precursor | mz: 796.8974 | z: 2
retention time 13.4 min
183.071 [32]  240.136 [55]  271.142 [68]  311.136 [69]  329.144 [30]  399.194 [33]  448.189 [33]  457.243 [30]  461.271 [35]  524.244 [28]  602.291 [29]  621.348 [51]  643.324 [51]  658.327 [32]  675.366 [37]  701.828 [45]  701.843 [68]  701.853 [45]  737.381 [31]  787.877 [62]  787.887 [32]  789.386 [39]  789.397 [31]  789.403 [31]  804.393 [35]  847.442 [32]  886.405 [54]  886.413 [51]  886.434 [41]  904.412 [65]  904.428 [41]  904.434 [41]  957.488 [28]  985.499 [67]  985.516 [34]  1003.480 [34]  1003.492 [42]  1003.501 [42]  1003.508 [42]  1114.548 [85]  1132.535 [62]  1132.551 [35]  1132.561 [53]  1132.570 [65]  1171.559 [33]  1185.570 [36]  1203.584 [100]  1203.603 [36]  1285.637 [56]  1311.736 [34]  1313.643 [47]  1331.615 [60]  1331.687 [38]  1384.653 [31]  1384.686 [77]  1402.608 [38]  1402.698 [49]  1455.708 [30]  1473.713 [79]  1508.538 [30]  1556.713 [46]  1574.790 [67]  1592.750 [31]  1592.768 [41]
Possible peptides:
* EAQKGFQDVEAQAAT | 99%
Elemental formula: C67H105N19O26
Calculated monoisotopic mass: 1591.7478 Da
Mass error: +20.3 ppm
Bonds covered: 10 of 14
Taxon: Homo sapiens
Neutral mass: 1591.780 Da
Residues whose order the peaks leave open: E1-Q3, G5-Q7
Assigned peaks: 804.393 [y8], 329.144 [b3], 457.243 [b4], 789.386 [b7], 904.412 [b8], 1003.480 [b9], 1132.535 [b10], 1203.584 [b11], 602.291 [b11^2], 1331.615 [b12], 1402.698 [b13], 701.828 [b13^2], 1473.713 [b14], 737.381 [b14^2], 183.071 [b2-H2O], 311.136 [b3-H2O], 643.324 [b6-H2O], 886.405 [b8-H2O], 985.499 [b9-H2O], 1114.548 [b10-H2O], 1185.570 [b11-H2O], 1313.643 [b12-H2O], 1384.653 [b13-H2O], 1455.708 [b14-H2O], 787.877 [precursor-H2O^2], 1592.768 [precursor], 271.142 [internal AQA], 448.189 [internal GFQD]

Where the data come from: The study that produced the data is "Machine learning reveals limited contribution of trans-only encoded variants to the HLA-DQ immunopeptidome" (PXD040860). The sample material stems from Homo sapiens. The peptides went into the measurement without being digested by a protease. Instrument of acquisition: TripleTOF 5600.